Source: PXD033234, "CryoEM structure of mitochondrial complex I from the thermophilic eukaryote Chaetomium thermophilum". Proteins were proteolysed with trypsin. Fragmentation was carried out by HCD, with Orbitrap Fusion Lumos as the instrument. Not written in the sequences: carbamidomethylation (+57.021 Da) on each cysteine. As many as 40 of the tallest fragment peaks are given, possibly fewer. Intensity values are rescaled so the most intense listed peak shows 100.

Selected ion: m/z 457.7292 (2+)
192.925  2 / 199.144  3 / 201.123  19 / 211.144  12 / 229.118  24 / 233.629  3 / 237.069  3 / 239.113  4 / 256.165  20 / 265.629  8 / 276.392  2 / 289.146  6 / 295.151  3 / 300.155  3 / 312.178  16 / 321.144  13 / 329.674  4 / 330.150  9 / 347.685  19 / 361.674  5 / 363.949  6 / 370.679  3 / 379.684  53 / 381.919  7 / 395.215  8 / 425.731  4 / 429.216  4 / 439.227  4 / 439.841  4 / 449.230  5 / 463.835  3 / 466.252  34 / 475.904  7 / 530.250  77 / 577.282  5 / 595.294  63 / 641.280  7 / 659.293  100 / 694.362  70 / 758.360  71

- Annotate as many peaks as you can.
  312.178 (y2), 530.250 (y4), 265.629 (y4 2+), 659.293 (y5), 330.150 (y5 2+), 758.360 (y6), 379.684 (y6 2+), 429.216 (y7 2+), 256.165 (b3), 295.151 (y2-NH3), 395.215 (y3-CH4SO), 466.252 (y4-CH4SO), 233.629 (y4-CH4SO 2+), 595.294 (y5-CH4SO), 641.280 (y5-H2O), 321.144 (y5-H2O 2+), 694.362 (y6-CH4SO), 347.685 (y6-CH4SO 2+), 425.731 (parent-CH4SO 2+), 199.144 (VV internal), 201.123 (VE-CO internal), 229.118 (VE internal), 300.155 (VEA internal)

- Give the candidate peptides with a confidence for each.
  GVVEAM(ox)HR
Posterior probability: 0.99

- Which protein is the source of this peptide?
  Prohibitin-like protein (CTHT_0041710, G0SAB8, Chaetomium thermophilum), residues 237 to 244.

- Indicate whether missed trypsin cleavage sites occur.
  Zero missed sites.

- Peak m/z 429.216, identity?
  At m/z 429.216 the ion is y7 2+, which denotes the last 7 residues (VVEAMHR), charge 2+.